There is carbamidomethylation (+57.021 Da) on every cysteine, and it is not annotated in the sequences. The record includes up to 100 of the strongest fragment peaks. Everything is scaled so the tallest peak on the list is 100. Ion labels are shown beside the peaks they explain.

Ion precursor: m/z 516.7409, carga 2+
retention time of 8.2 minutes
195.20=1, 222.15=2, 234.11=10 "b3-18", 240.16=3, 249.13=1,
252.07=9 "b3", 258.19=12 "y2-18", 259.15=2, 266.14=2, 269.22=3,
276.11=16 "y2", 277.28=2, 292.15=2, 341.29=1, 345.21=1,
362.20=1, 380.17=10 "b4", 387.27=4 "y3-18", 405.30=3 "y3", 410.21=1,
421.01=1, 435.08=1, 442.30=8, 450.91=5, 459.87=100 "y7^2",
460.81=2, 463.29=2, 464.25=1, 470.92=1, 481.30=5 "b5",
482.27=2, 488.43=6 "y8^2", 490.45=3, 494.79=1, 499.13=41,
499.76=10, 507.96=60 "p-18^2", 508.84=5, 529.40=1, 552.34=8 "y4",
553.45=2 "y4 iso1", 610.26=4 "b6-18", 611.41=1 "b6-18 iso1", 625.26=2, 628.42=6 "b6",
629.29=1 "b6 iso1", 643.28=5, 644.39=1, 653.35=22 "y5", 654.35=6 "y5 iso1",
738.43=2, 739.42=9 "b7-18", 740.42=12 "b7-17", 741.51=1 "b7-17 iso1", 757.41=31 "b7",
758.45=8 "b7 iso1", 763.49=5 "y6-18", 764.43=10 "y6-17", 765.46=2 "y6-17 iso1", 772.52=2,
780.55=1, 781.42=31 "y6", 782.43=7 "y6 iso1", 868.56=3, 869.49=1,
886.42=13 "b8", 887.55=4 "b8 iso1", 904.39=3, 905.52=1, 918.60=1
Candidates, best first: {"GGHQTFEEK": "secure"}
Modified residues: none
Chemical formula: C44H65N13O16
Measured neutral mass: 1031.467 Da
Order not shown by the fragments: none

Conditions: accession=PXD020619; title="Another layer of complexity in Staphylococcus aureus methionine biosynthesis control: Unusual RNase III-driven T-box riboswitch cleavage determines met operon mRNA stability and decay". The sample was taken from Staphylococcus aureus subsp. aureus str. Newman. Experimental condition: strain: Newman; material: cells; medium: chemically defined medium without methionine; treatment: methionine addition after methionine deprivation; dose: 10 mM methionine; time: 240 min after methionine addition; method: Orbitrap Elite, label-free. For digestion, trypsin was used. Fragmentation by CID. Fragments were measured at unit resolution, so match them within 0.5 m/z.